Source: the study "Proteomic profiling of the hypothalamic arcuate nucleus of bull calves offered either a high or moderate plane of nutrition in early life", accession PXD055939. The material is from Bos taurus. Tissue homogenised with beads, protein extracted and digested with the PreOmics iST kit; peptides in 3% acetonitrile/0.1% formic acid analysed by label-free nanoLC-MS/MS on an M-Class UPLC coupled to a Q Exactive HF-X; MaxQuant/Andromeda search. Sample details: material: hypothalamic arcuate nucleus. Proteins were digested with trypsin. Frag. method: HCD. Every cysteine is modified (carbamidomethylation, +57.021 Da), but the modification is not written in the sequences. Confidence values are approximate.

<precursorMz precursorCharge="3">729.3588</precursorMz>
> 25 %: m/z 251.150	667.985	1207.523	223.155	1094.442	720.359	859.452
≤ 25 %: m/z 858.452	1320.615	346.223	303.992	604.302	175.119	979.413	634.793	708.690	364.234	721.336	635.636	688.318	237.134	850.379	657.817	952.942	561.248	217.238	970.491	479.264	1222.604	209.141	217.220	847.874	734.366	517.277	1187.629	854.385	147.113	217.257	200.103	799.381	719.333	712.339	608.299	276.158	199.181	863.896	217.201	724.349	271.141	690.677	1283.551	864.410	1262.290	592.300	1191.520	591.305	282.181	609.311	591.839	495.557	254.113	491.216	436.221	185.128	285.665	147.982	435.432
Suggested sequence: LAPPLAEPEPPRDDPADEEK, probability 0.90
Chemical formula: C95H148N24O35
Precursor mass error: +0.3 ppm
Matched intensity: 18%
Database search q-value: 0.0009
Protein match: Sodium-dependent phosphate transporter 2 (SLC20A2, A1A4I1)
Residues: 449-468
Protein's organism: Bos taurus
Fragment assignments:
147.113: y1
185.128: b2
276.158: y2
282.181: b3
634.793: y11^2
635.636: y17^3
667.985: y18^3
688.318: y6
847.874: y15^2
952.942: y17^2
Another precursor seems to contribute: HLIDEMDLNSDR/2 at m/z 729.34, with y1 175.119, b2 251.150, b3 364.234, b4 479.264, y5 604.302, y6 719.333, y7 850.379, y8 979.413, y9 1094.442, y10 1207.523, b11 1283.551, y11 1320.615